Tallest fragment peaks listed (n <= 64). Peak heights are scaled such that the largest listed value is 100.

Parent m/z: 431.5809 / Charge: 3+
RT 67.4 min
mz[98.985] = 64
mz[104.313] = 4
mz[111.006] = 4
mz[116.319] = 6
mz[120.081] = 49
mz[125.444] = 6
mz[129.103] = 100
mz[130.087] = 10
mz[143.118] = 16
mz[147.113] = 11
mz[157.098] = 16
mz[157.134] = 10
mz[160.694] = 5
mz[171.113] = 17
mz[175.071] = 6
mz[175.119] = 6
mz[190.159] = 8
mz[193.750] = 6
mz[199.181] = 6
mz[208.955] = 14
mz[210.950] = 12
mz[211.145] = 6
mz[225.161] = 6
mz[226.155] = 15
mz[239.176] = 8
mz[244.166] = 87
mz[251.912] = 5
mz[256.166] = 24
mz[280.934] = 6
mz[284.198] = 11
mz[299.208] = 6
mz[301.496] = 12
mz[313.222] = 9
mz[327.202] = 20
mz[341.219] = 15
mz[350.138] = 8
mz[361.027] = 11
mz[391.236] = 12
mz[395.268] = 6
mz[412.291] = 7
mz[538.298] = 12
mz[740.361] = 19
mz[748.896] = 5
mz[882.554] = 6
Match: GVVALLSDFFPK [99%]
Modifications: none
Elemental formula: C63H97N13O16
Calculated monoisotopic mass: 1291.7176 Da
Error: +2.5 ppm
Share of listed intensity explained: 61%
Backbone bonds with an ion: 8 of 11
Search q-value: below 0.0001
Species: Streptomyces peucetius
Observed mass: 1291.721 Da
Order not shown by the fragments: G1-V2, S7-D8
Annotated peaks:
mz[98.985] = 64 = unknown
mz[104.313] = 4 = unknown
mz[111.006] = 4 = unknown
mz[116.319] = 6 = unknown
mz[120.081] = 49 = Imm-F
mz[125.444] = 6 = unknown
mz[129.103] = 100 = a2
mz[130.087] = 10 = y1-NH3
mz[143.118] = 16 = int. VA-CO
mz[147.113] = 11 = y1
mz[157.098] = 16 = b2
mz[157.134] = 10 = unknown
mz[160.694] = 5 = unknown
mz[171.113] = 17 = int. VA
mz[175.071] = 6 = unknown
mz[175.119] = 6 = unknown
mz[190.159] = 8 = unknown
mz[193.750] = 6 = unknown
mz[199.181] = 6 = unknown
mz[208.955] = 14 = unknown
mz[210.950] = 12 = unknown
mz[211.145] = 6 = unknown
mz[225.161] = 6 = unknown
mz[226.155] = 15 = y2-H2O
mz[239.176] = 8 = unknown
mz[244.166] = 87 = y2
mz[251.912] = 5 = unknown
mz[256.166] = 24 = b3
mz[280.934] = 6 = unknown
mz[284.198] = 11 = int. VAL
mz[299.208] = 6 = a4
mz[301.496] = 12 = unknown
mz[313.222] = 9 = unknown
mz[327.202] = 20 = b4
mz[341.219] = 15 = unknown
mz[350.138] = 8 = unknown
mz[361.027] = 11 = unknown
mz[391.236] = 12 = y3
mz[395.268] = 6 = unknown
mz[412.291] = 7 = unknown
mz[538.298] = 12 = y4
mz[740.361] = 19 = y6
mz[748.896] = 5 = unknown
mz[882.554] = 6 = unknown

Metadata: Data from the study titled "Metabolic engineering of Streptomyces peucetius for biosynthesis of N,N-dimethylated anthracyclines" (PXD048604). Taxon: Streptomyces peucetius subsp. caesius. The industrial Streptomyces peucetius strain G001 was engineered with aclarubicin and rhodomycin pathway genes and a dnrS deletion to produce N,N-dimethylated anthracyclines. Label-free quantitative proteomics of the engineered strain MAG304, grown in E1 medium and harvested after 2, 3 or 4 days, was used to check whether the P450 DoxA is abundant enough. The peptides result from digestion with trypsin. Setup: Q Exactive HF, HCD.